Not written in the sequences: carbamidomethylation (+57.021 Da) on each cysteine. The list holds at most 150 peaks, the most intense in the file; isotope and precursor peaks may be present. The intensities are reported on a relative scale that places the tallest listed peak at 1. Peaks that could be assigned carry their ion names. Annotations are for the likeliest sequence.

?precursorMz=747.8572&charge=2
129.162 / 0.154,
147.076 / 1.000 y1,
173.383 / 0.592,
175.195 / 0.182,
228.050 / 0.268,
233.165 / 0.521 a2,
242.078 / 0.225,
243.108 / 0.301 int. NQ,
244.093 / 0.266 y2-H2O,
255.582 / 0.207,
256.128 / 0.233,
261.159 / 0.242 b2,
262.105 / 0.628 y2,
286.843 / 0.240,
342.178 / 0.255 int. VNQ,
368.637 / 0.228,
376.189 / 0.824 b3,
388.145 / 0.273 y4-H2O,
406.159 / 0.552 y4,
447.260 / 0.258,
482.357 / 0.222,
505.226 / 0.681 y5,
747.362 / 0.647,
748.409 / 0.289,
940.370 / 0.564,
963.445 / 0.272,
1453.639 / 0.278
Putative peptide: IFDVSSVNQVGSDQ
ID confidence: fairly confident
Formula: C63H99N17O25 | Calculated mass: 1493.6998 Da | Matched intensity: 53% | Cleavages seen: 6 of 13 | Protein's organism: Ferrimicrobium acidiphilum | Measured neutral mass: 1493.700 Da | Order not shown by the fragments: I1-F2, V4-Q9, G11-S12

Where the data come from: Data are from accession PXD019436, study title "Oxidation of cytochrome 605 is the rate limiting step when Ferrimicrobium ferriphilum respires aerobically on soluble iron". Sample source (organism): Ferrimicrobium acidiphilum DSM 19497. Conditions of this sample: strain: DSM 19497; material: cells. Digestion was done with trypsin. How were the spectra acquired? On Orbitrap Fusion, using HCD.